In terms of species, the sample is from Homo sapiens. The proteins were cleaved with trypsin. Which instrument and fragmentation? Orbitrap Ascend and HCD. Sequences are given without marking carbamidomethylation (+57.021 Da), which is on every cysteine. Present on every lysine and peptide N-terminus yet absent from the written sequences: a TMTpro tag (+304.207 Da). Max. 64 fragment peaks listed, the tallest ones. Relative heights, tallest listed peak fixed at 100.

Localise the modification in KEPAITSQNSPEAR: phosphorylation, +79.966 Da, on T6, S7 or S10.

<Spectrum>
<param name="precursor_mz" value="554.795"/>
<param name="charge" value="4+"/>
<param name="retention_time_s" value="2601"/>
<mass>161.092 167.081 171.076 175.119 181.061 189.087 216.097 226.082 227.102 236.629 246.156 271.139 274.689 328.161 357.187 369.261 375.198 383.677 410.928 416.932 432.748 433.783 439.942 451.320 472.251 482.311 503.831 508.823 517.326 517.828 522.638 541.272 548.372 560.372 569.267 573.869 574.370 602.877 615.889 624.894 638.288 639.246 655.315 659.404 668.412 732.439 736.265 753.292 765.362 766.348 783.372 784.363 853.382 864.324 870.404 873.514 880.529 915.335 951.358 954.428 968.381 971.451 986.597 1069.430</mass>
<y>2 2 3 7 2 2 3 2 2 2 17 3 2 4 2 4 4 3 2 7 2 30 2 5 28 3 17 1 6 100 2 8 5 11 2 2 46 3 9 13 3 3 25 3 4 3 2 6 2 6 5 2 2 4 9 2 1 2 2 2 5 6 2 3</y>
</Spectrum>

Position of the modification: S10. Written out: KEPAITSQNS[Phospho]PEAR. ion(s): b7^2 at 668.412, b8^2 at 732.439 and y6 at 753.292 | fits: S10 | does not fit: S7. Supporting ion data: b6^2 at 624.894, y6 at 753.292 and y8 at 968.381. Fit: S10, not T6.

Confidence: very high
Peak assignments: 175.119 = y1 | 246.156 = y2 | 375.198 = y3 | 472.251 = y4 | 236.629 = y4^2 | 639.246 = y5 | 753.292 = y6 | 968.381 = y8 | 1069.430 = y9 | 369.261 = b1^2 | 433.783 = b2^2 | 482.311 = b3^2 | 517.828 = b4^2 | 574.370 = b5^2 | 624.894 = b6^2 | 668.412 = b7^2 | 732.439 = b8^2 | 357.187 = y3-18 | 541.272 = y5-98 | 271.139 = y5-98^2 | 655.315 = y6-98 | 736.265 = y6-17 | 328.161 = y6-98^2 | 783.372 = y7-98 | 864.324 = y7-17 | 870.404 = y8-98 | 951.358 = y8-17 | 971.451 = y9-98 | 508.823 = b4-18^2 | 615.889 = b6-18^2 | 659.404 = b7-18^2 | 161.092 = int. TS-28 | 171.076 = int. TS-18 | 189.087 = int. TS | 216.097 = int. SQ | 227.102 = int. EP